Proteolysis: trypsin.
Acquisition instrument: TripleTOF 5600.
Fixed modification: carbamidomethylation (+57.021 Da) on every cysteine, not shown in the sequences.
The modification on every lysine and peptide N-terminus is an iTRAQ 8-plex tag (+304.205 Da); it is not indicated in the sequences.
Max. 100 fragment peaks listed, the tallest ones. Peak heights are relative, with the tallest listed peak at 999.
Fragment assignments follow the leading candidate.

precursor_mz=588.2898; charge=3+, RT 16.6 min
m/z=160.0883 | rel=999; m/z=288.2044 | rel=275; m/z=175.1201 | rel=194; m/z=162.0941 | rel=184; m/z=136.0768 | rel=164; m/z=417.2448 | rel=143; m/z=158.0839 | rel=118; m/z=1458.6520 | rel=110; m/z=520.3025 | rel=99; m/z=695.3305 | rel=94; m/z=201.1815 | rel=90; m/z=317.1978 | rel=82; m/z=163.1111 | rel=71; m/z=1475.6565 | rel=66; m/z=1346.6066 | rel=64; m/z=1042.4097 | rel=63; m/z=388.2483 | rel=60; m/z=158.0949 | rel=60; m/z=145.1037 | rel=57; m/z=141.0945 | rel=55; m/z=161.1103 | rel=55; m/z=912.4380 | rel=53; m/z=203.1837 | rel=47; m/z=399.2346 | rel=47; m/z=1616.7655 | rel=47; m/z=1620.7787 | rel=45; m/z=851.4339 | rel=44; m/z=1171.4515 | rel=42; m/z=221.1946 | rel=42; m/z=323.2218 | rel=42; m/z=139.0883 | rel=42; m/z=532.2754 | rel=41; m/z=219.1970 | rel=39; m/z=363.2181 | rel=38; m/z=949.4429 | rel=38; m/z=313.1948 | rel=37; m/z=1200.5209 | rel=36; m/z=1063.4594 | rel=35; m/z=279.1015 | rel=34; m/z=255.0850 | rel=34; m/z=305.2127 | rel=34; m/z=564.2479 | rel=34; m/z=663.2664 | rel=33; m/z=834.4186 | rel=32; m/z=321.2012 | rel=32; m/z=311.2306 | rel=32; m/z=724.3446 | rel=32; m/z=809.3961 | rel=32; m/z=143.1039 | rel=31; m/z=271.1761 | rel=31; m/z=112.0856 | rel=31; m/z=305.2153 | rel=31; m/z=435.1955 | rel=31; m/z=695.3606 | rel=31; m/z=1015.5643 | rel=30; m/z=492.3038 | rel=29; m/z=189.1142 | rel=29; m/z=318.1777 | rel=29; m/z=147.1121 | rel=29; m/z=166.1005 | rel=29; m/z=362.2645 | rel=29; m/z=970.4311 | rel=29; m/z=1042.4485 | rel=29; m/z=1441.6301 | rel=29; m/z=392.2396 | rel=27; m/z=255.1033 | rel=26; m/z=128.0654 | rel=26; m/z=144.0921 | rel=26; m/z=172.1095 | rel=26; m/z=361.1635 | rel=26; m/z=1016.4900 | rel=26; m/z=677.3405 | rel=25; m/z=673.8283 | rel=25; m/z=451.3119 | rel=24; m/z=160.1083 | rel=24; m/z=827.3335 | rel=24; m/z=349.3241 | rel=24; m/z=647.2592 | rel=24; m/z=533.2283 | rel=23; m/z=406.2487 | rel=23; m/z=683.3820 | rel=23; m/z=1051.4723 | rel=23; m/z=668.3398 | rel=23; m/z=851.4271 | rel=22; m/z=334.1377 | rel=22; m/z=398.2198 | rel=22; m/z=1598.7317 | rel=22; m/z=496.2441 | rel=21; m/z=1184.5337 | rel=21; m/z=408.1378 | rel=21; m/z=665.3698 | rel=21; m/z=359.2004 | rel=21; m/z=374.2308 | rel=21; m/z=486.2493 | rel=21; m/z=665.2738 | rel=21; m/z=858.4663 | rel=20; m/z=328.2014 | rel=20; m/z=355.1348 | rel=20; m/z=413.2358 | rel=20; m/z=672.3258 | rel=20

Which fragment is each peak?
  175.1201 y(1)
  288.2044 y(2)
  417.2448 y(3)
  532.2754 y(4)
  695.3305 y(5)
  851.4339 y(6)
  520.3025 b(2)
  912.4380 b(5)
  1346.6066 b(8)
  673.8283 b(8)²⁺
  1475.6565 b(9)
  158.0949 y(1)-NH3
  271.1761 y(2)-NH3
  399.2346 y(3)-H2O
  834.4186 y(6)-NH3
  949.4429 y(7)-NH3
  1063.4594 y(8)-NH3
  1458.6520 b(9)-NH3
  492.3038 a(2)
  408.1378 int(YDE)
  435.1955 int(DRY)
  112.0856 R-NH3 immonium
  136.0768 Y immonium
  305.2127 intact tag

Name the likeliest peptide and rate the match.
1) TNYNDRYDEIR, very high, 99%

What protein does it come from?
Large ribosomal subunit protein eL8 (Rpl7a, P12970), residues 224 to 234.

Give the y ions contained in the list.
y1, y2, y3, y4, y5 and y6.